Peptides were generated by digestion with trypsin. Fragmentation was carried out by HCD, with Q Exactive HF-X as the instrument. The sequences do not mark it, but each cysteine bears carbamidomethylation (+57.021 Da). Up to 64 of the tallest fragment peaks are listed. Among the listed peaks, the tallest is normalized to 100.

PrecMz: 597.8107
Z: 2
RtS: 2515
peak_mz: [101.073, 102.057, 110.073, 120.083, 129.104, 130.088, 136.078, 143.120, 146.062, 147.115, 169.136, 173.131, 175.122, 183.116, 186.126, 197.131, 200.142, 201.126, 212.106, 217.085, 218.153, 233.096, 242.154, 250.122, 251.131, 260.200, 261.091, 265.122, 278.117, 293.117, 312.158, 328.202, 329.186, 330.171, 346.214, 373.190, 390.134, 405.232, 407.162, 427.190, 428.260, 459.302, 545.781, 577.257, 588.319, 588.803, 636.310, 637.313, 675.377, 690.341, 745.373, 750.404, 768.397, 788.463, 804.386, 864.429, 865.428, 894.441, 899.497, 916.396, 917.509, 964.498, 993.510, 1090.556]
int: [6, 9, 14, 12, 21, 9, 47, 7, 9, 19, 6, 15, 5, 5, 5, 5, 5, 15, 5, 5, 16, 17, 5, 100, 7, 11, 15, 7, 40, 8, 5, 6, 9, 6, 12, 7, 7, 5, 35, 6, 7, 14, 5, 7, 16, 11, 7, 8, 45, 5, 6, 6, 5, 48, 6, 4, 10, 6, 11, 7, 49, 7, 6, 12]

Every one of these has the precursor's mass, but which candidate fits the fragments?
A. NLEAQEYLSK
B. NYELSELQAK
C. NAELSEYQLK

Candidate B.

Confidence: very strong
Fragment matches: 101.073 imm(Q), 102.057 imm(E), 129.104 y1-H2O+, 130.088 y1-NH3+, 136.078 imm(Y), 147.115 y1+, 200.142 y2-H2O+, 201.126 y2-NH3+, 217.085 int SE, 218.153 y2+, 242.154 int LQ, 250.122 a2+, 261.091 b2-NH3+, 265.122 int YE-CO, 278.117 b2+, 293.117 int YE, 312.158 int ELS-H2O, 328.202 y3-H2O+, 329.186 y3-NH3+, 330.171 int ELS, 346.214 y3+, 390.134 b3-NH3+, 407.162 b3+, 459.302 y4+, 588.803 prec-H2O++, 675.377 y6+, 788.463 y7+, 899.497 y8-H2O+, 917.509 y8+